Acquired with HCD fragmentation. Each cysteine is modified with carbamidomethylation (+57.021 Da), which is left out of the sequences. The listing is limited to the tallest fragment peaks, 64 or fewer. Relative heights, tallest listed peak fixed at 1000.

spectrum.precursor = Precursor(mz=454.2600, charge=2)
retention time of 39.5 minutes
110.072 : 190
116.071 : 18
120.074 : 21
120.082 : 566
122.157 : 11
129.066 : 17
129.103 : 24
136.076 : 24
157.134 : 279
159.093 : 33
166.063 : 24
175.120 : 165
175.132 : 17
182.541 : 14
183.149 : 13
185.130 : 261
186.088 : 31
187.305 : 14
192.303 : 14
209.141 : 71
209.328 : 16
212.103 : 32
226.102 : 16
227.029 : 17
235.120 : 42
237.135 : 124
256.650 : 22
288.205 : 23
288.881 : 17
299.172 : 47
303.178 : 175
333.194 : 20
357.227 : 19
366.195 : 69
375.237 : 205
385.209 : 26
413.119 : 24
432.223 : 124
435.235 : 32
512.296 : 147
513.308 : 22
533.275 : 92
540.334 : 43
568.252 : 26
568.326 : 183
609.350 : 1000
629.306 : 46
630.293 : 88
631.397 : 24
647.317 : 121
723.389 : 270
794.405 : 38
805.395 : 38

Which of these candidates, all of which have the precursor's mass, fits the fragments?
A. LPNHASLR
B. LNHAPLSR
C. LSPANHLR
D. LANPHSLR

D - LANPHSLR. Matched fragment ions of the b and y series: 4 for A, 3 for B, 2 for C and 9 for D.

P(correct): 0.99
Explained peaks: 110.072 (imm(H)), 157.134 (a2+), 175.120 (y1+), 185.130 (b2+), 186.088 (AN internal), 212.103 (NP internal), 235.120 (PH internal), 256.650 (y4++), 288.205 (y2+), 299.172 (b3+), 357.227 (y3-H2O+), 375.237 (y3+), 435.235 (PHSL internal), 512.296 (y4+), 609.350 (y5+), 723.389 (y6+)